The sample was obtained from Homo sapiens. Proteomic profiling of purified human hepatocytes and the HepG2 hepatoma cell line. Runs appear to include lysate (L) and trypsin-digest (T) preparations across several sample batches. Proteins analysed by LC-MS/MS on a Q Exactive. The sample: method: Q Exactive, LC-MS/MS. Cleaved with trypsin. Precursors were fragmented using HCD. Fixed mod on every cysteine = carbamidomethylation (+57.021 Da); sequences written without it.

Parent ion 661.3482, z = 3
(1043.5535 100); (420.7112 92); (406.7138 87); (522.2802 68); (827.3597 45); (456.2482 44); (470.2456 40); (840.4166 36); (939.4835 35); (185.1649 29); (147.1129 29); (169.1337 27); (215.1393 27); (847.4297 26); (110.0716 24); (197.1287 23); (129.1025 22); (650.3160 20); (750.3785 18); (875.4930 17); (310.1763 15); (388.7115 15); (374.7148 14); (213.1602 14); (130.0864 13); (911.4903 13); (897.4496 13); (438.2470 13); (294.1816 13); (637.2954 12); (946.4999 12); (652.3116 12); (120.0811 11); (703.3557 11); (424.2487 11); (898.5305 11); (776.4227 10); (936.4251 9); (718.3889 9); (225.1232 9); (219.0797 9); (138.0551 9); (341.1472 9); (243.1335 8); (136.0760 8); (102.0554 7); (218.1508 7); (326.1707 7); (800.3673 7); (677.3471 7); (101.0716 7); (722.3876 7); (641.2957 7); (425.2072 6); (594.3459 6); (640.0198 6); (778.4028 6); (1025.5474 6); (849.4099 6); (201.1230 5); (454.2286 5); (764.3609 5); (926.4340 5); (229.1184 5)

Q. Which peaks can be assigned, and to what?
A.
- y1, 147.1129
- y2, 294.1816
- y6, 718.3889
- y7, 847.4297
- y8, 946.4999
- y9, 1043.5535
- y9++, 522.2802
- b2, 219.0797
- b6, 703.3557
- b7, 840.4166
- b7++, 420.7112
- b8, 939.4835
- b8++, 470.2456
- y1-H2O, 129.1025
- y1-NH3, 130.0864
- y9-H2O, 1025.5474
- a8, 911.4903
- precursor-CH4SO+++, 640.0198
- int. VP-CO, 169.1337
- int. VP, 197.1287
- int. LS, 201.1230
- int. VE, 229.1184
- int. PVE, 326.1707
- int. PVESSH, 637.2954
- Imm-Q, 101.0716
- Imm-E, 102.0554
- Imm-H, 110.0716
- Imm-F, 120.0811

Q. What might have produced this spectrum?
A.
* AM(ox)LSRQHVPVESSHLFK: very high

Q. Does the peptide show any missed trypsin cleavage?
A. 1 found, after R5.